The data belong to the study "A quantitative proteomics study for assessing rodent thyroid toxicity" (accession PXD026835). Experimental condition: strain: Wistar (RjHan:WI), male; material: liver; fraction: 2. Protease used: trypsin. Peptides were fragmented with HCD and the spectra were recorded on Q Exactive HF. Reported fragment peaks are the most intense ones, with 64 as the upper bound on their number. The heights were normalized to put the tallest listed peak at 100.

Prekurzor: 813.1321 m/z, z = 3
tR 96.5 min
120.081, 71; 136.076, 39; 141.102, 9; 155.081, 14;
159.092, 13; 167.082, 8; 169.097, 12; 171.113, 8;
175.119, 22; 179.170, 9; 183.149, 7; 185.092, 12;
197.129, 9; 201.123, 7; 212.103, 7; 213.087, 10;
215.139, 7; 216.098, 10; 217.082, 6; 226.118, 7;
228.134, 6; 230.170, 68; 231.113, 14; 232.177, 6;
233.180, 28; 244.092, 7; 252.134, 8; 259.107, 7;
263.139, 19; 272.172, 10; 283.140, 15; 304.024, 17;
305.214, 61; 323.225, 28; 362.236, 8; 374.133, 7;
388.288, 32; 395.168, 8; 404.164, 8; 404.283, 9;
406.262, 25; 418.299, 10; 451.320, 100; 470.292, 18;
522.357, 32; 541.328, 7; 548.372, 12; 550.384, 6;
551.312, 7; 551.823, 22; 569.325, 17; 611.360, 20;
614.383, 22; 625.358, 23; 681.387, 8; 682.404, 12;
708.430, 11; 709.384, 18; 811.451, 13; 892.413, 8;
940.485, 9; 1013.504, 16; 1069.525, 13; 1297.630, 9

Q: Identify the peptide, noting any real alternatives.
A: (tmtpro)-TYLEEELDK(tmtpro)WAK(tmtpro), 99%

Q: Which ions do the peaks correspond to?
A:
136.08,imm Y
159.09,imm W
305.21,tag ion
406.26,b1
451.32,y1
522.36,y2
541.33,a2
551.31,b2-H2O
569.33,b2
682.40,b3
708.43,y3
811.45,b4
940.49,b5
1069.53,b6
1297.63,b8